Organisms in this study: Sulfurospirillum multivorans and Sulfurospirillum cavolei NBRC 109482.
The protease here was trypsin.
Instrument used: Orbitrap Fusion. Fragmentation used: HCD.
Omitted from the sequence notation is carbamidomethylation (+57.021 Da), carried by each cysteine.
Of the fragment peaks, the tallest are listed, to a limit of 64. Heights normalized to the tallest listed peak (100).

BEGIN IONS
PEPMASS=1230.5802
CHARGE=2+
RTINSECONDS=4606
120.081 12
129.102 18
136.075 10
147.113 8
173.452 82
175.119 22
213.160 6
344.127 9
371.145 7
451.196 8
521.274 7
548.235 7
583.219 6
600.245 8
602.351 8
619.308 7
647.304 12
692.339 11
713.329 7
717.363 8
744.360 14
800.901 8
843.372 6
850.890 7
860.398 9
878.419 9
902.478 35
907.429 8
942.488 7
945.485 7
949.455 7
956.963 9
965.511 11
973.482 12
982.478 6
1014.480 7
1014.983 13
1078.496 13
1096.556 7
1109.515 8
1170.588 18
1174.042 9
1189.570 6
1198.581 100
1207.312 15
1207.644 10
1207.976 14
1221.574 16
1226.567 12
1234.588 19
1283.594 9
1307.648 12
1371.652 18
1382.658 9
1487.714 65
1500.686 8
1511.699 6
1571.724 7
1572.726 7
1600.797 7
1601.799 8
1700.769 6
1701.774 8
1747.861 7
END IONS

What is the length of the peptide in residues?
21 residues.

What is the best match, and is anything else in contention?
{"LGFDDVLEAEHGVEAWQIM[Oxidation]ER": 0.99}

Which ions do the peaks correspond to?
immonium F 120.08, y(1) 175.12, y(3) 451.20, b(5) 548.24, a(6) 619.31, b(6) 647.30, y(5) 692.34, y(14)^2 850.89, y(6) 878.42, y(15)^2 907.43, y(7) 949.46, y(16)^2 956.96, y(17)-64^2 982.48, y(17)^2 1014.48, y(17)^2 13C 1014.98, y(8) 1078.50, y(10)-64 1170.59, y(20)^2 1174.04, a(11) 1198.58, parent-18^2 1221.57, b(11) 1226.57, y(10) 1234.59, b(12) 1283.59, y(11)-64 1307.65, y(11) 1371.65, b(13) 1382.66, y(12) 1500.69, b(14) 1511.70, y(13) 1571.72, y(13) 13C 1572.73, y(14) 1700.77, y(14) 13C 1701.77

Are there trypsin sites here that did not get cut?
None present.

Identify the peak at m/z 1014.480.
The annotation at m/z 1014.480 is y(17)^2, which stands for the last 17 residues (DVLEAEHGVEAWQIMER), charge 2+.

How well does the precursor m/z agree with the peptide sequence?
The error is +1.3 ppm relative to the theoretical m/z of 1230.5786.